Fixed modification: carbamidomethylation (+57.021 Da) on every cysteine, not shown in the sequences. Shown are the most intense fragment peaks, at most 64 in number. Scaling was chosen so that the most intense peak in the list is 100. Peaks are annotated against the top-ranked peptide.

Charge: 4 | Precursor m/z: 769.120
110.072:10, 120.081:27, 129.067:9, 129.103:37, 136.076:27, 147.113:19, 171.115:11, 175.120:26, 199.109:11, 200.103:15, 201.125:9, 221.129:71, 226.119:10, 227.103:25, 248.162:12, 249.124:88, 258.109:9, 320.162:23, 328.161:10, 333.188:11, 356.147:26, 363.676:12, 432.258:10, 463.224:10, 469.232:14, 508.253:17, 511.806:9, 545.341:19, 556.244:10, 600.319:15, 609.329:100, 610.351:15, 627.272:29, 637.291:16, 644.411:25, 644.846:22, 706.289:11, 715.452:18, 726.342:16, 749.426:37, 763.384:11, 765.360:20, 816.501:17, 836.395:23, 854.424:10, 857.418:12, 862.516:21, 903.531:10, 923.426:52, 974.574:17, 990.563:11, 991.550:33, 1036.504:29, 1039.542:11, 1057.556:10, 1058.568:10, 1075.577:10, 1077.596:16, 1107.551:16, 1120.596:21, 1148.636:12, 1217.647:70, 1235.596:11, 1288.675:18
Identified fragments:
175.120 → y1+ +R
226.119 → y3++ +FE
508.253 → y4+ +G
637.291 → y5+ +E
765.360 → y6+ +Q
836.395 → y7+ +A
923.426 → y8+ +S
1036.504 → y9+ +L
1107.551 → y10+ +A
1235.596 → y11+ +Q
556.244 → b5+
627.272 → b6+ +A
726.342 → b7+ +V
328.161 → a3+
258.109 → int GAE
120.081 → imm F
Proposed peptides:
- [+42.0106]-QQGAEAVQAQQLAEGASEQALSAQEGFER [about even]
Observed mass: 3072.451 Da

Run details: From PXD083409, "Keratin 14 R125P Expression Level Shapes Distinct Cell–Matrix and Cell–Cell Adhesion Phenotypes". The sample comes from Homo sapiens. Sample conditions: material: integrin adhesion complexes from keratinocytes; time: 72 h culture; extract: DTBP-crosslinked integrin adhesion complex isolation, in-gel trypsin digestion. Digested with trypsin. Instrument | Q Exactive HF.